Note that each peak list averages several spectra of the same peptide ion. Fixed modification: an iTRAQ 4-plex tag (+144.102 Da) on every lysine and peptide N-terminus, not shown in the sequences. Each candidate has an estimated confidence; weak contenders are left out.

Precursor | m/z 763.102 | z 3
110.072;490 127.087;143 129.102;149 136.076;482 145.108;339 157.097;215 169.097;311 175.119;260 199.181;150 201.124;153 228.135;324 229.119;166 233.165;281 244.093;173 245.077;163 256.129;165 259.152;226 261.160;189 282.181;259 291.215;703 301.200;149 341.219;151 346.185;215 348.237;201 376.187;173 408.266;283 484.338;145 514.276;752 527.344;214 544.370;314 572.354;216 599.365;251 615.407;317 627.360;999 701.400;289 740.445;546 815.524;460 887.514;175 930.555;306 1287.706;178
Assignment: NSPAIIFIDEIDSIAPKR
Chance of being right: 0.99
Monoisotopic mass: 2286.2827 Da
Annotated peaks: 627.360 [b5] | 514.276 [b4] | 740.445 [b6] | 815.524 [y6] | 145.108 [whole tag] | 615.407 [y4] | 544.370 [y3] | 169.097 [PA internal] | 930.555 [y7] | 408.266 [y6(2+)] | 233.165 [IF-28 internal] | 175.119 [y1] | 282.181 [PAI internal] | 599.365 [a5] | 259.152 [b1] | 346.185 [b2] | 527.344 [y3-17] | 261.160 [IF internal] | 1287.706 [y10] | 887.514 [b7] | 376.187 [FID internal] | 229.119 [ID internal] | 256.129 [SPA internal] | 245.077 [DE internal] | 201.124 [SI internal]

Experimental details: The biological source of the sample is Plasmodium falciparum. Acquired with HCD fragmentation.